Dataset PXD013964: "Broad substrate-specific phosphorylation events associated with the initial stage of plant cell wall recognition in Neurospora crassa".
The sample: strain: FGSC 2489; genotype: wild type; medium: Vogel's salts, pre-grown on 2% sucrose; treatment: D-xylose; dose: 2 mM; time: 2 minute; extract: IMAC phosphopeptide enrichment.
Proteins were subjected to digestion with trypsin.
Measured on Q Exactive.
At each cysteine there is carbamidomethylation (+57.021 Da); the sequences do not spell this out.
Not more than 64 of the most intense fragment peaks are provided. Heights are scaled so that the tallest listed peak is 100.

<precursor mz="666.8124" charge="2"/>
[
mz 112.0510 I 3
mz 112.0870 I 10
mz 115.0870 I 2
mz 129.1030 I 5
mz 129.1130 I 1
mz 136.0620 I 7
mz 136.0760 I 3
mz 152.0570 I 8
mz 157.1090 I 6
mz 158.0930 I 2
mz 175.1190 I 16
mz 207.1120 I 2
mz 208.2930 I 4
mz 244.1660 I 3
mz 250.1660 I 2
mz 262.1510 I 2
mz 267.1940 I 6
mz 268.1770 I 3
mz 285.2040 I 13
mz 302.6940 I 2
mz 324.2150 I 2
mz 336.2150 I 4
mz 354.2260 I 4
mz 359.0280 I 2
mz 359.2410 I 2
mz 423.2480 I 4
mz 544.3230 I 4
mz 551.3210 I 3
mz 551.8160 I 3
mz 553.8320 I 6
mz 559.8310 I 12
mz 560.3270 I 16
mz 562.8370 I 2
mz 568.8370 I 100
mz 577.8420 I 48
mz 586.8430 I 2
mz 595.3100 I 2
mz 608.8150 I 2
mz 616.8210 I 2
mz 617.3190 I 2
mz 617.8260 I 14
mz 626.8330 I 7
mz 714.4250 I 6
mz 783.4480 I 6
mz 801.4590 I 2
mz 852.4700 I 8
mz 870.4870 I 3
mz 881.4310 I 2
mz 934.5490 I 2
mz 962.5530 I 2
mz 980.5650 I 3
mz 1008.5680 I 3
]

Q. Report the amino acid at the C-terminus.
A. R (arginine).

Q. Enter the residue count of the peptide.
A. Residue count: 11.

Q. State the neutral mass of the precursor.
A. 1331.610 Da, which is the difference m/z − 1.00728 multiplied by 2.

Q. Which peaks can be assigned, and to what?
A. {"y1 +R": 175.1190, "y3 +AL": 359.2410, "y5 +GQ": 544.3230, "y7 +GL": 714.4250, "y8 +S(+79.97)": 881.4310, "b2 +RK": 285.2040, "y1-H2O": 157.1090, "y1-NH3": 158.0930, "y8-H3PO4": 783.4480, "b2-H2O": 267.1940, "b2-NH3": 268.1770, "b3-H3PO4": 354.2260, "a1": 129.1130, "prec-H3PO4 2+": 617.8260, "R-NH3 immonium": 112.0870}

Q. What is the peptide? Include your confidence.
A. RKS(+79.97)S(+79.97)GLGQALR (very strong)

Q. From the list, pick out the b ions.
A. b2.

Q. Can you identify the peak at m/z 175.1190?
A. mz=175.1190; ion=y1; description=the last residue (R), charge 1+

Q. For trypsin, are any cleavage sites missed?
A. After R1 and K2; 2 in total.

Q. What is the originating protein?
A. Longevity-assurance protein 1 (NCU00008, Q7RY97), residues 32 to 42.